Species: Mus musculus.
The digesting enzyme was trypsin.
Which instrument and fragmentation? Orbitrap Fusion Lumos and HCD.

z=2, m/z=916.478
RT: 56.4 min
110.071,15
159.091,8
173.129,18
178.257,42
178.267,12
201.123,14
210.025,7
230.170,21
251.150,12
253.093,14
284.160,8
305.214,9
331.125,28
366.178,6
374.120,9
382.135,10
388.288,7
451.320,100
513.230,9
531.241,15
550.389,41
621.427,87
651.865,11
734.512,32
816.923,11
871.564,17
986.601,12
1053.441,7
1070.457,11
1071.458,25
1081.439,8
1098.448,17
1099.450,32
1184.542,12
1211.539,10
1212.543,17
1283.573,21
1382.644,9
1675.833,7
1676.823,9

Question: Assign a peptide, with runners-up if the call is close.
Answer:
- SLTNDWEDHLAVK[TMTpro]	99%

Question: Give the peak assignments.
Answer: 110.071 [immonium H], 159.091 [immonium W], 173.129 [a2], 201.123 [b2], 251.150 [internal HL], 253.093 [internal DH], 284.160 [b3-H2O], 305.214 [tag ion], 331.125 [internal TND], 366.178 [internal DHL], 382.135 [internal EDH], 451.320 [y1], 513.230 [b5-H2O], 531.241 [b5], 550.389 [y2], 621.427 [y3], 734.512 [y4], 871.564 [y5], 986.601 [y6], 1070.457 [a9], 1098.448 [b9], 1211.539 [b10]

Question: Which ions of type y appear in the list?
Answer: y1, y2, y3, y4, y5 and y6.

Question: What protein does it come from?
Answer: Heat shock protein HSP 90-beta (Hsp90ab1, P11499), residues 307 to 319.

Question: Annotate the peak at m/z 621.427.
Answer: m/z 621.427 = y3; the last 3 residues (AVK), charge 1+.